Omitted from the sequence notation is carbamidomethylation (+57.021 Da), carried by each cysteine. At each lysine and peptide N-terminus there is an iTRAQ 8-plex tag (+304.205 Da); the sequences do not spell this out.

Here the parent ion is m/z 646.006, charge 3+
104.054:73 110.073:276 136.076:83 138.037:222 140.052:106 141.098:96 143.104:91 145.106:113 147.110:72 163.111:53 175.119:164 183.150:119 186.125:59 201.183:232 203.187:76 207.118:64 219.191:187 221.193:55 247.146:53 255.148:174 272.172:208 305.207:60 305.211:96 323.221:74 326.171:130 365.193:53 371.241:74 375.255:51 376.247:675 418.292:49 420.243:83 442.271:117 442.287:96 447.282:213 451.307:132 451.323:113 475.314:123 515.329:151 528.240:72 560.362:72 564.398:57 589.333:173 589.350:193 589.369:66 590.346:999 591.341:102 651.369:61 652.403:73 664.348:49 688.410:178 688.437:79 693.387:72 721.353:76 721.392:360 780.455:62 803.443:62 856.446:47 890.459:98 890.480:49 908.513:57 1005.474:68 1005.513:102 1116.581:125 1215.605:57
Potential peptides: {"AVDMPLDSDVFAVPR": "99%"}
Backbone bonds with an ion: 13 of 14; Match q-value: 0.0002; Protein match: Purple acid phosphatase (Ahy_B03g067423, A0A445A6R4); Organism: Arachis hypogaea
Labelled peaks: imm. M = 104.054; y1 = 175.119; y3^2+ = 186.125; int(VF) = 247.146; y2-NH3 = 255.148; y2 = 272.172; intact tag = 305.211; int(PLD) = 326.171; y3 = 371.241; b1 = 376.247; y4 = 442.271; b2 = 475.314; y5 = 589.350; b3 = 590.346; y6 = 688.410; a4 = 693.387; b4 = 721.392; y7 = 803.443; y8 = 890.480; y9 = 1005.513

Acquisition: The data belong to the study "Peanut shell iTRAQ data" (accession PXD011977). Sample source (organism): Arachis hypogaea. Proteomic identification and quantitation of peanut shells under different treatment conditions. Samples were iTRAQ-labelled, pooled into two multiplexed sets, and each set was separated into high-pH reversed-phase fractions analysed by LC-MS/MS. Conditions of this sample: run type: fraction series; material: shell; extract: high-pH reversed-phase peptide fraction; itraq channels: mixed treatment conditions. Digest: trypsin. Mass spectrometer: TripleTOF 5600.